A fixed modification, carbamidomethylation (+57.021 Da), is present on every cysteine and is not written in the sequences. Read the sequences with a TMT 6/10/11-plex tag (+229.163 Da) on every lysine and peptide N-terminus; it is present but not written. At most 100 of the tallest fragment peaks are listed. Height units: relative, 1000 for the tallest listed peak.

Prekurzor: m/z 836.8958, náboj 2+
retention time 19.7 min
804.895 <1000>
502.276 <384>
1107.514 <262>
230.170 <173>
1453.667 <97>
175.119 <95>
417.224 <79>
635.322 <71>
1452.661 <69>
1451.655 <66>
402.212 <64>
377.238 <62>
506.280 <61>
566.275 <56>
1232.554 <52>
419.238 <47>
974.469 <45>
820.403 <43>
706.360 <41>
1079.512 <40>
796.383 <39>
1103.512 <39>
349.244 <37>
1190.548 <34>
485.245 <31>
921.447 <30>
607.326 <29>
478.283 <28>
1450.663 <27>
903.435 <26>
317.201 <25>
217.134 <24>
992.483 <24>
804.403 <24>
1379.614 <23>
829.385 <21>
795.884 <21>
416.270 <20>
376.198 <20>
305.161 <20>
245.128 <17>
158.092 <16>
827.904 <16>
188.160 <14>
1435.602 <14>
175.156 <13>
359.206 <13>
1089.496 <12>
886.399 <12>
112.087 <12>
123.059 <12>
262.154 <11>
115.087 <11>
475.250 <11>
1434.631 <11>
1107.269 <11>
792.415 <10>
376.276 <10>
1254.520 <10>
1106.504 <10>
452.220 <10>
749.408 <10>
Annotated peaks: 112.09 -> imm R-NH3; 158.09 -> y(1)-NH3+; 175.12 -> y(1)+; 230.17 -> tag ion; 305.16 -> y(2)-NH3+; 349.24 -> a(1)+; 377.24 -> b(1)+; 402.21 -> y(3)-NH3+; 419.24 -> y(3)+; 478.28 -> a(2)+; 502.28 -> y(4)-CH4SO+; 506.28 -> b(2)+; 566.28 -> y(4)+; 607.33 -> a(3)+; 635.32 -> b(3)+; 706.36 -> b(4)+; 804.90 -> precursor-CH4SO++; 820.40 -> b(5)+; 903.44 -> b(6)-H2O+; 921.45 -> b(6)+; 974.47 -> b(7)-H2O+; 992.48 -> b(7)+; 1079.51 -> a(8)+; 1089.50 -> b(8)-H2O+; 1103.51 -> y(10)-CH4SO+; 1107.51 -> b(8)+; 1190.55 -> b(9)-CH4SO+; 1232.55 -> y(11)-CH4SO+
Assignment: FEEANTADM(+15.99)PFR, probability 99%
Mods: oxidation on M9
Error: +0.3 ppm
Share of listed intensity explained: 78%
Bonds covered: 10 of 11
Precursor neutral mass: 1671.777 Da

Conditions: Derived from Gallus gallus. The study examines how reticuloendotheliosis virus infection changes the proteome of the chicken bursa of Fabricius over time. Uninfected control chickens were compared with chickens 7, 14, 21 and 28 days after intraperitoneal infection, three chickens per group, using TMT labelling with all groups pooled in each multiplexed set. Experimental condition: strain: specific-pathogen-free chicken; material: bursa of Fabricius; fraction: 5. Cleavage enzyme: trypsin. Spectra were acquired by HCD fragmentation; the instrument was Q Exactive Plus.